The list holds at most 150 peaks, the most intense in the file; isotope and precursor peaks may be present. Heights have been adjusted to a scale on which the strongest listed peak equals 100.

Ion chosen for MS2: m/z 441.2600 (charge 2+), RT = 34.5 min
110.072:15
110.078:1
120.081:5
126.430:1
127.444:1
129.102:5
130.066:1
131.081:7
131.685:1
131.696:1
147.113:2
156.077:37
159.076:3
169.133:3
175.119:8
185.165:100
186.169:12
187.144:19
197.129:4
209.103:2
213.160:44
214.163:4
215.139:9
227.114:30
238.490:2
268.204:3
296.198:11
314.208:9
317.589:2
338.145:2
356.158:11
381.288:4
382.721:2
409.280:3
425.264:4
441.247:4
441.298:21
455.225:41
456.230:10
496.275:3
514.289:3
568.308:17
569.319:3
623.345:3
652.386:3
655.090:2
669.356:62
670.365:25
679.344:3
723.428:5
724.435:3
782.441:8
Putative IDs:
* VLTIVQ[Deamidated]AH | high
Modified residues: deamidation on Q6; Formula: C40H68N10O12; Theoretical neutral mass: 880.5018 Da; Measured neutral mass: 880.505 Da
Peak assignments: 110.072: immonium H, 156.077: y1, 185.165: a2, 186.169: a2 13C, 187.144: int LT-CO, 197.129: int LT-H2O, 209.103: y2-H2O, 213.160: b2, 214.163: b2 13C, 215.139: int LT, 227.114: y2, 296.198: b3-H2O, 314.208: b3, 338.145: y3-H2O, 356.158: y3, 382.721: y7-H2O 2+, 409.280: b4-H2O, 455.225: y4, 456.230: y4 13C, 568.308: y5, 669.356: y6, 670.365: y6 13C, 782.441: y7

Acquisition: Organism(s): Homo sapiens. Fragmentation used: HCD.